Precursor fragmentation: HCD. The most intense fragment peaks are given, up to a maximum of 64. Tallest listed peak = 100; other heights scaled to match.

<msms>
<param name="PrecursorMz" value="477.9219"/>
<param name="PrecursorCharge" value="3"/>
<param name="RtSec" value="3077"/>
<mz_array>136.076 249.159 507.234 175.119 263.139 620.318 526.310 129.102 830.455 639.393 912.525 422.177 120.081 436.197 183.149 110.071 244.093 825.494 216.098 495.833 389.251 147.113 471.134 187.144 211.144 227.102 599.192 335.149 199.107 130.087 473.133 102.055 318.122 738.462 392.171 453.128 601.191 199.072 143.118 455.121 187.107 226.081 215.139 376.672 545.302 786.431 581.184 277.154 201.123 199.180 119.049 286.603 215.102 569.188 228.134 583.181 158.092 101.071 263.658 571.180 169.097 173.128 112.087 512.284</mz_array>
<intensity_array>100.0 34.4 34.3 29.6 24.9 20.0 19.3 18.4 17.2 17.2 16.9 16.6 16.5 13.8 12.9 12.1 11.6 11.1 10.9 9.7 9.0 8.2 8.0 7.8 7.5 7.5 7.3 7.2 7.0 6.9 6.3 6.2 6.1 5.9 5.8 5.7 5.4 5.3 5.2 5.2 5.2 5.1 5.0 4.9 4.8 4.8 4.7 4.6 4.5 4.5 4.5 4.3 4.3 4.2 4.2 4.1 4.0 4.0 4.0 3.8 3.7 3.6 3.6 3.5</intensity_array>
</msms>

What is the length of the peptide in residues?
Number of residues: 12.

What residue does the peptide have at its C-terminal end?
That is arginine (R).

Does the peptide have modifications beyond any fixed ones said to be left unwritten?
Nope.

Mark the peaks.
Y immonium at 136.076, a2 at 249.159, y1 at 175.119, b11-H2O(2+) at 620.318, y4 at 526.310, y5 at 639.393, y8 at 912.525, H immonium at 110.071, int NE at 244.093, y7 at 825.494, int NE-CO at 216.098, y3 at 389.251, int TL-CO at 187.144, E immonium at 102.055, y6 at 738.462, int SV at 187.107, int NE-H2O at 226.081, int TL at 215.139, b2 at 277.154, int LN at 228.134, y1-NH3 at 158.092, y4(2+) at 263.658, int SV-H2O at 169.097, R-NH3 immonium at 112.087, y9-H2O(2+) at 512.284

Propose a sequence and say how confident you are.
YLNESSVLHTLR - very likely

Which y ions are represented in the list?
y1, y3, y4, y5, y6, y7 and y8.

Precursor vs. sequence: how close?
The calculated m/z comes out at 477.9245, for an error of -5.5 ppm.

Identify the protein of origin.
Unconventional myosin-XVIIIa (MYO18A, Q92614), residues 415 to 426.